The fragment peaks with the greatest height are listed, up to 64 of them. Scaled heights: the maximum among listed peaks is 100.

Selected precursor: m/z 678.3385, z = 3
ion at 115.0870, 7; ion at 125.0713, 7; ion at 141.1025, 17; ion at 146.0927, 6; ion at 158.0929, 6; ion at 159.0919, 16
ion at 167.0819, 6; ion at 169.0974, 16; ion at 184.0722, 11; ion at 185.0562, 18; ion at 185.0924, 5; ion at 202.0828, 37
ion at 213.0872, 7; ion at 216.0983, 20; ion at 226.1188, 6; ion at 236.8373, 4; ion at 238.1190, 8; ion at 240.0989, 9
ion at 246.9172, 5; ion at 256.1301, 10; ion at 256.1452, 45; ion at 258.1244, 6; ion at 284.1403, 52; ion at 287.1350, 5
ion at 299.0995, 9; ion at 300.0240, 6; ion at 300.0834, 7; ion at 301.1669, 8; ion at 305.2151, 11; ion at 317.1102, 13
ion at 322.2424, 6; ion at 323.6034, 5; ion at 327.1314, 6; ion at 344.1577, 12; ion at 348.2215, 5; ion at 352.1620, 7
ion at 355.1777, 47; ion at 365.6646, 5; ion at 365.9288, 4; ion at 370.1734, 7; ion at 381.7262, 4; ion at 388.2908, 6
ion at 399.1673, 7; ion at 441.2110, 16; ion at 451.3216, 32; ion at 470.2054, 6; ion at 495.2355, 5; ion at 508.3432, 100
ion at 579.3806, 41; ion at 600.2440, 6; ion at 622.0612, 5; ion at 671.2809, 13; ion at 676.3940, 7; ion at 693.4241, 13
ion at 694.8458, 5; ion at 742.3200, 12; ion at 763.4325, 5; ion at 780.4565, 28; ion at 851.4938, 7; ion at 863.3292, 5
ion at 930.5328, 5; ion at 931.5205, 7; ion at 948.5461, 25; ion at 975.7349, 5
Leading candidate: NSDPWAASQQPASNAGK(tmtpro) (0.99)
Mods: a TMTpro tag on K17 | Molecular formula: C80[13C]7H134N24[15N]2O30 | Mass error: +0.1 ppm | Explained intensity: 84% | Cleavages seen: 12 of 16 | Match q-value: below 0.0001 | Protein: Epsin-2 (Epn2, Q8CHU3) | Position in protein: 368-384 | Taxon: Mus musculus | Precursor neutral mass: 2031.994 Da | Stretches of unproven order: N1-S2, P4-W5, S8-Q10
Peak annotations:
ion at 115.0870, 7 n/a; ion at 125.0713, 7 n/a; ion at 141.1025, 17 PA-CO internal; ion at 146.0927, 6 n/a; ion at 158.0929, 6 n/a; ion at 159.0919, 16 immonium W
ion at 167.0819, 6 n/a; ion at 169.0974, 16 PA internal; ion at 184.0722, 11 b2-H2O; ion at 185.0562, 18 b2-NH3; ion at 185.0924, 5 DP-CO internal; ion at 202.0828, 37 b2
ion at 213.0872, 7 DP internal; ion at 216.0983, 20 SQ internal; ion at 226.1188, 6 QP internal; ion at 236.8373, 4 n/a; ion at 238.1190, 8 PAS-H2O internal; ion at 240.0989, 9 n/a
ion at 246.9172, 5 n/a; ion at 256.1301, 10 PAS internal; ion at 256.1452, 45 PW-CO internal; ion at 258.1244, 6 WA internal; ion at 284.1403, 52 PW internal; ion at 287.1350, 5 ASQ internal
ion at 299.0995, 9 b3-H2O; ion at 300.0240, 6 n/a; ion at 300.0834, 7 b3-NH3; ion at 301.1669, 8 n/a; ion at 305.2151, 11 tag ion; ion at 317.1102, 13 b3
ion at 322.2424, 6 n/a; ion at 323.6034, 5 n/a; ion at 327.1314, 6 n/a; ion at 344.1577, 12 SQQ internal; ion at 348.2215, 5 n/a; ion at 352.1620, 7 n/a
ion at 355.1777, 47 PWA internal; ion at 365.6646, 5 n/a; ion at 365.9288, 4 n/a; ion at 370.1734, 7 PASN internal; ion at 381.7262, 4 y5-H2O(2+); ion at 388.2908, 6 n/a
ion at 399.1673, 7 DPW internal; ion at 441.2110, 16 SQQP internal; ion at 451.3216, 32 y1; ion at 470.2054, 6 DPWA internal; ion at 495.2355, 5 n/a; ion at 508.3432, 100 y2
ion at 579.3806, 41 y3; ion at 600.2440, 6 b5; ion at 622.0612, 5 n/a; ion at 671.2809, 13 b6; ion at 676.3940, 7 y4-NH3; ion at 693.4241, 13 y4
ion at 694.8458, 5 n/a; ion at 742.3200, 12 b7; ion at 763.4325, 5 y5-NH3; ion at 780.4565, 28 y5; ion at 851.4938, 7 y6; ion at 863.3292, 5 n/a
ion at 930.5328, 5 y7-H2O; ion at 931.5205, 7 y7-NH3; ion at 948.5461, 25 y7; ion at 975.7349, 5 n/a

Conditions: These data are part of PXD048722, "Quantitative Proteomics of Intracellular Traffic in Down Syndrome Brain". Species: Mus musculus. Experimental condition: strain: Ts65Dn x B6C3F1 offspring; material: cerebral cortex synaptic fraction; extract: Triton-insoluble synaptic fraction. The protease here was trypsin. Spectra from Orbitrap Fusion.